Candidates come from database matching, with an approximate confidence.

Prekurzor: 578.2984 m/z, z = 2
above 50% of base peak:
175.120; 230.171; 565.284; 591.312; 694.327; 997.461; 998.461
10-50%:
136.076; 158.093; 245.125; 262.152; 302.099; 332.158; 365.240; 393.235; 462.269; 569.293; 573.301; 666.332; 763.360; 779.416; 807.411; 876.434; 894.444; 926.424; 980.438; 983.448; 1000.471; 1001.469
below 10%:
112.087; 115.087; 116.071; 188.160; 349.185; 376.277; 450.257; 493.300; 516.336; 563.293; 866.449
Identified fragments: 175.12 y_1; 262.15 y_2; 349.19 y_3; 462.27 y_4; 591.31 y_5; 763.36 y_7; 393.24 b_1; 450.26 b_2; 565.28 b_3; 694.33 b_4; 807.41 b_5; 894.44 b_6; 158.09 y_1-NH3; 245.13 y_2-NH3; 332.16 y_3-NH3; 573.30 y_5-H2O; 876.43 b_6-H2O; 365.24 a_1; 666.33 a_4; 779.42 a_5; 866.45 a_6; 569.29 precursor-H2O 2+; 302.10 int(GDE); 112.09 imm R-NH3; 136.08 imm Y; 230.17 intact tag
Interpretation: [+229.1629]-YGDELSSR - secure
Modifications: a TMT 6/10/11-plex tag on the N-terminus
Formula: C46[13C]4H79N12[15N]O18
Error: +4.5 ppm
Explained intensity: 68%
Bonds covered: 7 of 7
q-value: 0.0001
Stretches of unproven order: none

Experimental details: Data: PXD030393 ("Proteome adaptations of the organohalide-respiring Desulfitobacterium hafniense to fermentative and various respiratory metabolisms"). The origin of the sample is Desulfitobacterium hafniense DCB-2. Recorded for this sample: strain: DCB-2; material: cells; extract: OFF-Gel peptide fraction; fraction: 01. Digestion enzyme: trypsin. Instrument: Orbitrap Fusion Lumos; fragmentation: HCD.